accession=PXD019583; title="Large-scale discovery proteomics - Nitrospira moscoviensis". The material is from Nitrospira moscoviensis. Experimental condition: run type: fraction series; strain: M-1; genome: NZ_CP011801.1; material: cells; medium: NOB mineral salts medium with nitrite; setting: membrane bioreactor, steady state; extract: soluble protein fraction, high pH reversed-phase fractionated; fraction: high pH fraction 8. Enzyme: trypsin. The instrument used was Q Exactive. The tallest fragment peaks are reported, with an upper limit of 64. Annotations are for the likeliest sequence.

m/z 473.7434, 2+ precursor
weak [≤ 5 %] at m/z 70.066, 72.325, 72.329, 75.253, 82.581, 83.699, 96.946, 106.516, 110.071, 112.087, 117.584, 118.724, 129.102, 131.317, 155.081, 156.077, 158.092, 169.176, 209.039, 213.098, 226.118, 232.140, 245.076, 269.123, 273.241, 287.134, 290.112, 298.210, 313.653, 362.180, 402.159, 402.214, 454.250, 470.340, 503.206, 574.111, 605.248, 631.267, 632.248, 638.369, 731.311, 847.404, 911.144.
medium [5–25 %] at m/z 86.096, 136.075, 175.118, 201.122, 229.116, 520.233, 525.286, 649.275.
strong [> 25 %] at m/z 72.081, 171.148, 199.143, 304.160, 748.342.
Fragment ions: {"175.118": "y1", "304.160": "y2", "520.233": "y4", "649.275": "y5", "748.342": "y6", "847.404": "y7", "199.143": "b2", "298.210": "b3", "158.092": "y1-NH3", "287.134": "y2-NH3", "402.159": "y3-NH3", "503.206": "y4-NH3", "631.267": "y5-H2O", "632.248": "y5-NH3", "731.311": "y6-NH3", "171.148": "a2", "201.122": "internal-VE-CO", "229.116": "internal-VE", "245.076": "internal-DE", "72.081": "imm V", "112.087": "imm R-NH3"}
Candidates, best first:
#1 VVVETDER | high
Modifications: none; Formula: C39H67N11O16; Theoretical neutral mass: 945.4767 Da; Explained intensity: 80%; Cleavages seen: 6 of 7; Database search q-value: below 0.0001; From protein: DNA gyrase subunit A (gyrA, A0A0K2G694); Location: 245-252; Species: Nitrospira moscoviensis; Measured neutral mass: 945.472 Da; Residues whose order the peaks leave open: T5-D6